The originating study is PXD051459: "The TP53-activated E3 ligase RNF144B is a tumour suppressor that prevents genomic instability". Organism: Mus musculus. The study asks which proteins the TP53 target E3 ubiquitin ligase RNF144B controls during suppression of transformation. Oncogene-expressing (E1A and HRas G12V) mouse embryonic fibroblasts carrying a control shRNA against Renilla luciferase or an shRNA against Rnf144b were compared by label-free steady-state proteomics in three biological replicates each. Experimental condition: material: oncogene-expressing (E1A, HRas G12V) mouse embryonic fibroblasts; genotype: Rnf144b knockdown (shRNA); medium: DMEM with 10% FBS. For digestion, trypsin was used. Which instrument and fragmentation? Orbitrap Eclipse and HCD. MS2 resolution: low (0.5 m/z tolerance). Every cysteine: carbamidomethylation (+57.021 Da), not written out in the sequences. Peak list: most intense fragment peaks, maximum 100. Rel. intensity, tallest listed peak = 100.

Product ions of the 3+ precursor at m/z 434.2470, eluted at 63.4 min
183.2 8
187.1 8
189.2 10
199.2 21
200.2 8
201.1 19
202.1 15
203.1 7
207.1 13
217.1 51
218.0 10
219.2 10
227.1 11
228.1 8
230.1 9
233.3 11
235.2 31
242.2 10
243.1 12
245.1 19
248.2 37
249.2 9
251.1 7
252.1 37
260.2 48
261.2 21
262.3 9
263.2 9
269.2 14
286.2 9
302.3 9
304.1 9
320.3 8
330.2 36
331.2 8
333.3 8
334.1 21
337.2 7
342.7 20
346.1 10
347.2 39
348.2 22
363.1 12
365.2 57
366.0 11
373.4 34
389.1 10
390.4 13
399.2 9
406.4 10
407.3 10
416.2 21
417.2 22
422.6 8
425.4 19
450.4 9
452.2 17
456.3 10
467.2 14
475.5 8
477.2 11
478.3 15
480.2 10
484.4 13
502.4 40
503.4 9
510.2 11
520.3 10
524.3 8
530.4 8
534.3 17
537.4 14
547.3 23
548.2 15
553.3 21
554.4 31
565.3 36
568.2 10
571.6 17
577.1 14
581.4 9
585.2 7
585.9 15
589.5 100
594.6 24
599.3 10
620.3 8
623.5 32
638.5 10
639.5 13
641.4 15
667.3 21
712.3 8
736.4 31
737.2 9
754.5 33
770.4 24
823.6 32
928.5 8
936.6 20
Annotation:
y2 +LK	260.2
y3 +L	373.4
y3^2	187.1
y4 +E	502.4
y5 +S	589.5
y6 +F	736.4
y7 +S	823.6
y8 +L	936.6
y9^2 +H	537.4
y10^2 +N	594.6
b3 +LNH	365.2
b3^2	183.2
b4 +L	478.3
b5 +S	565.3
b6 +F	712.3
b8 +SE	928.5
y2-18	242.2
y4-18	484.4
b3-18	347.2
a3	337.2
b3 M+1	366.0
y4 M+1	503.4
Rank 1: LNHLSFSELLK 0.99
Modifications: none
Theoretical neutral mass: 1299.7187 Da
Intensity explained: 33%
Backbone bonds with an ion: 9 of 10
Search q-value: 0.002
Protein: Trafficking protein particle complex 8 (Trappc8, A0A286YCX6)
Position in protein: 34-44
Protein's organism: Mus musculus
Order not fixed by the main ion series: L10-K11